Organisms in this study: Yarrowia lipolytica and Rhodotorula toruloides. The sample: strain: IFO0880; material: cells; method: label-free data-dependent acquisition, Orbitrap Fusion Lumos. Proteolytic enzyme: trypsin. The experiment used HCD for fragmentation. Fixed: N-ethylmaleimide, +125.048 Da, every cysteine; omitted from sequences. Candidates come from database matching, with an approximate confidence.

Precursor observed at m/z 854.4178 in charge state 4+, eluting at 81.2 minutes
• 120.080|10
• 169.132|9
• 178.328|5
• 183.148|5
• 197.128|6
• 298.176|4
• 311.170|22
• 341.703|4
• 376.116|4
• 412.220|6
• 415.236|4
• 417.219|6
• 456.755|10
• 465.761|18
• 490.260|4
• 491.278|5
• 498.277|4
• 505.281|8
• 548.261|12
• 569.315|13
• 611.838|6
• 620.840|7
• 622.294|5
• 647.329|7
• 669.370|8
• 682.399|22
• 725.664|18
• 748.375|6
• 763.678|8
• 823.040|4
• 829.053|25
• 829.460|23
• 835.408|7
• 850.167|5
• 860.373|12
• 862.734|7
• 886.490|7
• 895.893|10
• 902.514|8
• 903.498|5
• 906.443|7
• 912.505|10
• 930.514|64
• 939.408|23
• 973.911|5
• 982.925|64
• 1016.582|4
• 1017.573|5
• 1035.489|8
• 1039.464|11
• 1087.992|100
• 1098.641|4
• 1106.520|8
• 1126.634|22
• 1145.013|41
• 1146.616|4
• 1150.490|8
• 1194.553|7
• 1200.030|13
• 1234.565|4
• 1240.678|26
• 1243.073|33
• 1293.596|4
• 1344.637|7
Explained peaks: 1087.99 (y21^2); 982.93 (y19^2); 930.51 (b8); 1145.01 (y22^2); 1243.07 (y24^2); 1240.68 (b11); 829.05 (y24^3); 829.46 (b7); 939.41 (y18^2); 682.40 (b6); 1126.63 (b10); 311.17 (internal-PVN); 725.66 (y21^3); 465.76 (b8^2); 569.32 (b5); 548.26 (y5); 860.37 (y16^2); 1039.46 (y20^2); 895.89 (y17^2); 456.76 (b8-18^2); 120.08 (imm. F); 912.51 (b8-18); 169.13 (internal-PV-28); 1106.52 (y11); 1035.49 (y10); 505.28 (b9-18^2); 763.68 (y22^3); 902.51 (a8); 669.37 (b12^2); 835.41 (y8); 1344.64 (y13); 1194.55 (y23^2); 647.33 (y6); 906.44 (y9); 862.73 (y25^3); 620.84 (b11^2); 417.22 (y4); 611.84 (b11-18^2); 748.38 (y7); 412.22 (internal-TPVN); 197.13 (internal-PV); 850.17 (precursor-17^4); 622.29 (y12^2); 973.91 (y19-18^2); 415.24 (b7^2); 376.12 (internal-EDM); 1293.60 (y25^2); 1098.64 (a10); 298.18 (internal-TPV); 1234.57 (y24-17^2); 341.70 (b6^2); 498.28 (b4)
Best candidate: RNVQALFTPVNPLSSAEDMTHAEASTVMGNAR
Confidence: near certain, 99%
Elemental formula: C143H232N44O49S2
Mass error: -1.0 ppm
Explained intensity: 92%
Cleavages seen: 23 of 31
Residues whose order the peaks leave open: R1-Q4, E17-M19, G29-R32